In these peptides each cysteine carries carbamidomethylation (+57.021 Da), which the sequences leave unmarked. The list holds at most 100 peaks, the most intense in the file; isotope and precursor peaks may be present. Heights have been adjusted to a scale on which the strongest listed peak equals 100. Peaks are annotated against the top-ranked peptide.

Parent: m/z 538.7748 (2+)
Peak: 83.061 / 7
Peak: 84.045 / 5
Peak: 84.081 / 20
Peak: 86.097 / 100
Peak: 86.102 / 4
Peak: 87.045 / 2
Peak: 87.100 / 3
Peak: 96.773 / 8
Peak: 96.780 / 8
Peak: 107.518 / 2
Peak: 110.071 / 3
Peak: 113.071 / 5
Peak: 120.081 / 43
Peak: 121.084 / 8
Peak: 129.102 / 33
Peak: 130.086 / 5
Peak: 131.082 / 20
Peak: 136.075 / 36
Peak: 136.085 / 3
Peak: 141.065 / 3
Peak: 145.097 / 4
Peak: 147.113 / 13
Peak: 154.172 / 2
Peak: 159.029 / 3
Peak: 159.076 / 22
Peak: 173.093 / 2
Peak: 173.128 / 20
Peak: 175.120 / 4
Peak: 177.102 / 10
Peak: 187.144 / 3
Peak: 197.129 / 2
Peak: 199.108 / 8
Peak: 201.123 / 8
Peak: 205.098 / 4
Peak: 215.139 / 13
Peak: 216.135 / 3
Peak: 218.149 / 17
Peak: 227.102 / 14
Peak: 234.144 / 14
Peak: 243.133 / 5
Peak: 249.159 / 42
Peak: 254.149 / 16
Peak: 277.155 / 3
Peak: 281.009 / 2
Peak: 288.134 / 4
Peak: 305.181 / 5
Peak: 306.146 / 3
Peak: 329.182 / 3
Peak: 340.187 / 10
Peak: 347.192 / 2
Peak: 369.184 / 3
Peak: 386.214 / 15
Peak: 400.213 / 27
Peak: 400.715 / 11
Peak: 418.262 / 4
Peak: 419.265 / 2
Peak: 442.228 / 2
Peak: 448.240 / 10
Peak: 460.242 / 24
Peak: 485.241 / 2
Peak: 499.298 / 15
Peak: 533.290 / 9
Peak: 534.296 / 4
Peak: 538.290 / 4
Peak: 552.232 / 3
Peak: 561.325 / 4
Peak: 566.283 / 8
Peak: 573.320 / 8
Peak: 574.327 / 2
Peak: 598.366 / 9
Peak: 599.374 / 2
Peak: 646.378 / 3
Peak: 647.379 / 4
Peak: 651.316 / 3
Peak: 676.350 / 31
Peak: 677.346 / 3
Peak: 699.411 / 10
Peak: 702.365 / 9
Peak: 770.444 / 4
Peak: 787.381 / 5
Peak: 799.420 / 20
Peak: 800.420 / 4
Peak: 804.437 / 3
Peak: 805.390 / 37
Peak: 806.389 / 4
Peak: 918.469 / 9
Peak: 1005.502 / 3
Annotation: 147.113 y1 +K; 218.149 y2 +A; 347.192 y3 +E; 448.240 y4 +T; 561.325 y5 +L; 676.350 y6 +D; 805.390 y7 +E; 918.469 y8 +L; 1005.502 y9 +S; 159.076 b2 +AS; 129.102 y1-H2O; 130.086 y1-NH3; 201.123 y2-NH3; 329.182 y3-H2O; 787.381 y7-H2O; 141.065 b2-H2O; 254.149 b3-H2O; 131.082 a2; 84.045 E-H2O immonium; 84.081 K-NH3 immonium; 86.097 L/I immonium; 87.100 L/I immonium isotope; 806.389 y7 isotope
Call: ASLEDLTEAK
Estimated confidence: firm, 99%
Other contenders: nothing close
Modifications: none
Molecular formula: C45H77N11O19
Bonds covered: 9 of 9
Taxon: Bacillus subtilis
Measured neutral mass: 1075.535 Da
Stretches of unproven order: none
Probably co-isolated: SKDATFASGTLDLSAK, charge 3, m/z 537.95; its peaks: 216.135 b2; 305.181 y3; 418.262 y4; 533.290 y5; 646.378 y6

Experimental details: Organisms in this study: Escherichia coli and Bacillus subtilis subsp. subtilis 6051-HGW. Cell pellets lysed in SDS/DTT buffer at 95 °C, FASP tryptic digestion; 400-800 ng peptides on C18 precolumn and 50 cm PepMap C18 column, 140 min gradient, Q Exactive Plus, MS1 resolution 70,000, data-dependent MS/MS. Sample conditions: strain: ATCC 6051; material: cells; medium: Bacillus minimal medium with glucose; treatment: glucose-2-13C labeling; dose: 0% 13C2 glucose (natural abundance). Proteins were proteolysed with trypsin. Measured on Q Exactive Plus (HCD).